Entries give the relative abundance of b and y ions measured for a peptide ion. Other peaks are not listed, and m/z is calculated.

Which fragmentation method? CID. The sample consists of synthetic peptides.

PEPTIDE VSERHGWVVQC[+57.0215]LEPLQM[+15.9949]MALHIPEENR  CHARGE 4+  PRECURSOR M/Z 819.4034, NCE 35
(289.162, 4) = y2 | (418.204, 2) = y3 | (426.709, 15) = b7++ | (447.725, 1) = y7++ | (472.251, 2) = b4 |
(476.243, 34) = b8++ | (504.267, 1) = y8++ | (525.778, 26) = b9++ | (533.266, 1) = y13+++ | (547.247, 1) = y4 |
(559.944, 4) = b14+++ | (565.617, 7) = y14+++ | (589.807, 32) = b10++ | (605.306, 2) = y10++ | (608.631, 3) = y15+++ |
(609.310, 5) = b5 | (640.325, 3) = b16+++ | (644.300, 41) = y5 | (646.326, 4) = y16+++ | (666.332, 6) = b6 |
(669.822, 35) = b11++ | (678.824, 4) = y11++ | (689.336, 5) = b17+++ | (699.669, 4) = y17+++ | (726.364, 30) = b12++ |
(733.017, 5) = b18+++ | (742.355, 8) = y18+++ | (742.853, 7) = y12++ | (756.696, 7) = b19+++ | (757.384, 11) = y6 |
(775.378, 17) = y19+++ | (790.886, 93) = b13++ | (794.390, 4) = b20+++ | (799.395, 16) = y13++ | (808.401, 9) = y20+++ |
(839.412, 6) = b14++ | (840.077, 11) = b21+++ | (847.921, 100) = y14++ | (852.411, 11) = b7 | (870.427, 2) = y21+++ |
(877.771, 8) = b22+++ | (889.434, 3) = y22+++ | (894.443, 10) = y7 | (895.954, 7) = b15++ | (910.122, 4) = b23+++ |
(912.443, 38) = y15++ | (935.121, 6) = y23+++ | (951.480, 20) = b8 | (953.136, 10) = b24+++ | (959.983, 4) = b16++ |
(968.985, 36) = y16++ | (987.154, 8) = y24+++ | (996.151, 10) = b25+++ | (1007.527, 4) = y8 | (1030.169, 7) = y25+++ |
(1033.501, 8) = b17++ | (1034.165, 4) = b26+++ | (1049.000, 52) = y17++ | (1050.548, 49) = b9 | (1059.179, 3) = y26+++ |
(1078.564, 6) = y9 | (1099.021, 3) = b18++ | (1113.029, 25) = y18++ | (1134.540, 2) = b19++ | (1162.563, 16) = y19++ |
(1178.607, 7) = b10 | (1191.082, 2) = b20++ | (1212.098, 4) = y20++ | (1316.153, 1) = b22++ | (1356.640, 1) = y11 |
(1580.764, 1) = b13

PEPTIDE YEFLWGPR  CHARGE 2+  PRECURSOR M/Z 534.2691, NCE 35
(175.119, 2) = y1 | (272.172, 5) = y2 | (293.113, 45) = b2 | (329.193, 44) = y3 | (388.216, 3) = y6++ |
(440.182, 24) = b3 | (515.273, 49) = y4 | (553.266, 15) = b4 | (628.357, 23) = y5 | (739.345, 25) = b5 |
(775.425, 100) = y6 | (796.366, 5) = b6 | (904.468, 3) = y7

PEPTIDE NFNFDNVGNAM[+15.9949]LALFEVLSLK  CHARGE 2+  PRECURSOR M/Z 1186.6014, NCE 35
(347.229, 6) = y3 | (376.162, 6) = b3 | (460.313, 15) = y4 | (523.230, 6) = b4 | (559.381, 8) = y5 |
(638.257, 7) = b5 | (640.370, 6) = y11++ | (675.889, 3) = y12++ | (688.424, 21) = y6 | (732.910, 3) = y13++ |
(752.300, 7) = b6 | (761.421, 6) = y14++ | (810.955, 6) = y15++ | (835.492, 50) = y7 | (851.368, 39) = b7 |
(867.977, 6) = y16++ | (908.390, 4) = b8 | (925.490, 7) = y17++ | (948.576, 40) = y8 | (999.024, 21) = y18++ |
(1019.614, 35) = y9 | (1022.433, 42) = b9 | (1056.046, 26) = y19++ | (1093.470, 18) = b10 | (1129.580, 10) = y20++ |
(1132.698, 32) = y10 | (1240.505, 8) = b11 | (1279.733, 22) = y11 | (1350.770, 25) = y12 | (1353.589, 8) = b12 |
(1424.626, 10) = b13 | (1464.813, 17) = y13 | (1521.834, 100) = y14 | (1537.710, 7) = b14 | (1620.903, 17) = y15 |
(1684.779, 3) = b15 | (1734.946, 12) = y16 | (1849.973, 10) = y17 | (1912.890, 6) = b17 | (1997.041, 3) = y18

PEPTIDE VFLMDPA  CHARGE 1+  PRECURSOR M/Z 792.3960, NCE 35
(247.144, 4) = b2 | (302.135, 3) = y3 | (360.228, 22) = b3 | (433.175, 3) = y4 | (491.269, 8) = b4 |
(546.259, 5) = y5 | (606.296, 100) = b5 | (703.348, 4) = b6

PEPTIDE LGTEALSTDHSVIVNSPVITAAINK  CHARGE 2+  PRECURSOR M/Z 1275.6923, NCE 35
(374.240, 5) = y3 | (445.277, 11) = y4 | (472.240, 3) = b5 | (516.314, 13) = y5 | (585.324, 4) = b6 |
(617.362, 41) = y6 | (662.841, 1) = b13++ | (672.356, 1) = b7 | (712.375, 5) = b14++ | (719.935, 3) = y14++ |
(730.446, 20) = y7 | (769.396, 2) = b15++ | (773.404, 1) = b8 | (812.912, 4) = b16++ | (829.514, 3) = y8 |
(831.981, 2) = y16++ | (861.439, 2) = b17++ | (888.431, 21) = b9 | (889.494, 5) = y17++ | (910.973, 10) = b18++ |
(926.567, 55) = y9 | (940.018, 3) = y18++ | (967.515, 7) = b19++ | (983.534, 21) = y19++ | (1013.599, 37) = y10 |
(1018.039, 5) = b20++ | (1025.490, 47) = b10 | (1040.076, 19) = y20++ | (1053.557, 8) = b21++ | (1075.594, 32) = y21++ |
(1089.076, 18) = b22++ | (1112.522, 41) = b11 | (1127.642, 78) = y11 | (1140.116, 6) = y22++ | (1145.618, 4) = b23++ |
(1190.640, 9) = y23++ | (1202.640, 5) = b24++ | (1211.590, 94) = b12 | (1219.150, 10) = y24++ | (1226.710, 98) = y12 |
(1324.674, 100) = b13 | (1339.794, 83) = y13 | (1423.743, 86) = b14 | (1438.863, 33) = y14 | (1525.895, 54) = y15 |
(1537.786, 46) = b15 | (1624.818, 56) = b16 | (1662.954, 67) = y16 | (1721.870, 3) = b17 | (1777.981, 23) = y17 |
(1820.939, 36) = b18 | (1879.028, 17) = y18 | (1934.023, 62) = b19 | (1966.060, 21) = y19

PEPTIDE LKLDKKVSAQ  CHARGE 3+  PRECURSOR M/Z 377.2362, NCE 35
(147.076, 16) = y1 | (218.114, 2) = y2 | (242.186, 9) = b2 | (299.700, 5) = b5++ | (305.146, 2) = y3 |
(330.706, 26) = y6++ | (355.270, 4) = b3 | (363.747, 5) = b6++ | (388.219, 2) = y7++ | (404.214, 5) = y4 |
(413.281, 8) = b7++ | (444.761, 52) = y8++ | (456.797, 6) = b8++ | (470.297, 21) = b4 | (492.316, 100) = b9++ |
(508.809, 19) = y9++ | (532.309, 3) = y5 | (598.392, 2) = b5

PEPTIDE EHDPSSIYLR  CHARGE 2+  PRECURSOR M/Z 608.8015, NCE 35
(267.109, 22) = b2 | (288.203, 5) = y2 | (382.136, 30) = b3 | (383.672, 4) = b7++ | (451.266, 15) = y3 |
(475.751, 2) = y8++ | (479.188, 1) = b4 | (521.746, 1) = b9++ | (544.280, 12) = y9++ | (564.350, 8) = y4 |
(566.221, 1) = b5 | (651.382, 6) = y5 | (738.414, 6) = y6 | (766.337, 3) = b7 | (835.467, 100) = y7 |
(950.494, 53) = y8

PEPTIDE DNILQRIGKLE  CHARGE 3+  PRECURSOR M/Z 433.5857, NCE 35
(195.123, 2) = y3++ | (230.077, 18) = b2 | (343.161, 10) = b3 | (358.227, 15) = y6++ | (370.706, 3) = b6++ |
(389.239, 1) = y3 | (422.256, 54) = y7++ | (446.261, 8) = y4 | (456.245, 3) = b4 | (478.798, 100) = y8++ |
(535.340, 44) = y9++ | (559.345, 3) = y5 | (584.304, 2) = b5 | (592.362, 2) = y10++

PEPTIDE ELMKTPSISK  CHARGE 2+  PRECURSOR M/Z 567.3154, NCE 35
(234.145, 22) = y2 | (243.134, 22) = b2 | (347.229, 2) = y3 | (374.174, 8) = b3 | (380.732, 7) = y7++ |
(434.261, 6) = y4 | (446.252, 44) = y8++ | (494.263, 7) = b9++ | (502.269, 9) = b4 | (502.794, 42) = y9++ |
(531.314, 59) = y5 | (603.317, 12) = b5 | (632.361, 100) = y6 | (700.370, 3) = b6 | (760.456, 60) = y7 |
(787.402, 2) = b7 | (891.497, 57) = y8 | (900.486, 11) = b8 | (987.518, 16) = b9 | (1004.581, 4) = y9

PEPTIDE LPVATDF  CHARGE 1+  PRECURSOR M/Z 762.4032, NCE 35
(281.113, 5) = y2 | (310.213, 14) = b3 | (381.250, 20) = b4 | (382.161, 3) = y3 | (453.198, 10) = y4 |
(482.297, 21) = b5 | (552.266, 3) = y5 | (597.324, 100) = b6 | (649.319, 18) = y6

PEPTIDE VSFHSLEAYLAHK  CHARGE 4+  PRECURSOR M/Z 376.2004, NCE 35
(187.108, 3) = b2 | (234.650, 2) = y4++ | (316.182, 1) = y5++ | (351.700, 2) = y6++ | (355.209, 4) = y3 |
(390.208, 3) = y10+++ | (436.219, 2) = b8++ | (439.231, 27) = y11+++ | (468.293, 100) = y4 | (472.764, 3) = y8++ |
(516.280, 4) = y9++ | (517.751, 3) = b9++ | (584.809, 3) = y10++

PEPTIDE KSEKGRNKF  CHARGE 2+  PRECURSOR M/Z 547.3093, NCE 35
(216.134, 2) = b2 | (294.181, 2) = y2 | (343.701, 2) = b6++ | (345.177, 8) = b3 | (375.224, 5) = y6++ |
(400.722, 18) = b7++ | (439.746, 6) = y7++ | (464.770, 100) = b8++ | (473.272, 20) = b4 | (483.262, 82) = y8++ |
(530.293, 51) = b5 | (564.325, 8) = y4 | (621.347, 23) = y5 | (686.394, 4) = b6 | (749.442, 17) = y6 |
(800.437, 8) = b7 | (878.484, 13) = y7 | (965.516, 25) = y8